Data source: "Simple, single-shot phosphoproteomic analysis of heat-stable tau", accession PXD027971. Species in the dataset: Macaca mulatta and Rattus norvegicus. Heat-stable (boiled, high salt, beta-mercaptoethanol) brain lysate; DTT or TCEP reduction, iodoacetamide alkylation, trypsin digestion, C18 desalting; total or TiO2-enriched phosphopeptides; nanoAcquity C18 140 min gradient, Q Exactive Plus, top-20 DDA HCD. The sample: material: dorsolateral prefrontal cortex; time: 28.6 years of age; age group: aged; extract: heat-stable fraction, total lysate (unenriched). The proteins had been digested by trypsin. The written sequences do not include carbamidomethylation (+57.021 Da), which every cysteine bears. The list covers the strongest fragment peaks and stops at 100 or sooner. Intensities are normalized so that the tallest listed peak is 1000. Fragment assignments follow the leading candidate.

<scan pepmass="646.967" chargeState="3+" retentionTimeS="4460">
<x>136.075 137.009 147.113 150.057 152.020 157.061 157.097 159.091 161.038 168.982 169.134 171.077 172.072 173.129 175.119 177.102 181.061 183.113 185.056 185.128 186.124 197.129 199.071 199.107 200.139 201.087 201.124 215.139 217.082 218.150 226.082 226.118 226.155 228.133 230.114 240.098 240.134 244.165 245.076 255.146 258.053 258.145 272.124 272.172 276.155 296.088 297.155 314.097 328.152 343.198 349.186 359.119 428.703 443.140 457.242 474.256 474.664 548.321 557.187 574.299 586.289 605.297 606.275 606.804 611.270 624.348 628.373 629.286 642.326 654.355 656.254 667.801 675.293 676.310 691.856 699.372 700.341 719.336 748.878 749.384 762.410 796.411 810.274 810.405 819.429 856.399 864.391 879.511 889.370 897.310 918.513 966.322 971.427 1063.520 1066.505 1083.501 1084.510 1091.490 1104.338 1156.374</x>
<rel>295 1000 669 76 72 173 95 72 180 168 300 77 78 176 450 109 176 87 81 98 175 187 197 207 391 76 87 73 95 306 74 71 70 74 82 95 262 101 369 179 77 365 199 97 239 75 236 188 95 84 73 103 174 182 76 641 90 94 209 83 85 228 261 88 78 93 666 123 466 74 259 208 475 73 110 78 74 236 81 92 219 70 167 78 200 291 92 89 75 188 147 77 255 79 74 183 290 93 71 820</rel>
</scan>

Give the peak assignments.
147.113 is y1 +K, 276.155 is y2 +E, 474.256 is y4 +PT, 605.297 is y5 +M, 719.336 is y6 +N, 856.399 is y7 +H, 428.703 is y7(2+), 971.427 is y8 +D, 1084.510 is y9 +L, 606.804 is y10(2+) +K, 642.326 is y11(2+) +A, 691.856 is y12(2+) +V, 748.878 is y13(2+) +N, 199.071 is b2 +(-17.03)-QS, 314.097 is b3 +D, 443.140 is b4 +E, 557.187 is b5 +N, 656.254 is b6 +V, 1083.501 is b10, 667.801 is b12(2+) +HN, 258.145 is y2-H2O, 1066.505 is y9-H2O, 181.061 is b2-H2O, 296.088 is b3-H2O, 171.077 is a2, 328.152 is PTE internal, 359.119 is DEN internal, 749.384 is y13(2+)+i

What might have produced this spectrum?
(-17.03)-QSDENVAKLDHNMPTEK
P(correct): 0.99

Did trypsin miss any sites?
Yes: after K8 (1 in all).

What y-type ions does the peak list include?
y1, y2, y4, y5, y6, y7, y8, y9, y10, y11, y12 and y13.

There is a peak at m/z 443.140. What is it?
Ion b4 is the peak at m/z 443.140: the first 4 residues (QSDE), charge 1+.

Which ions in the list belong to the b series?
b2, b3, b4, b5, b6, b10 and b12.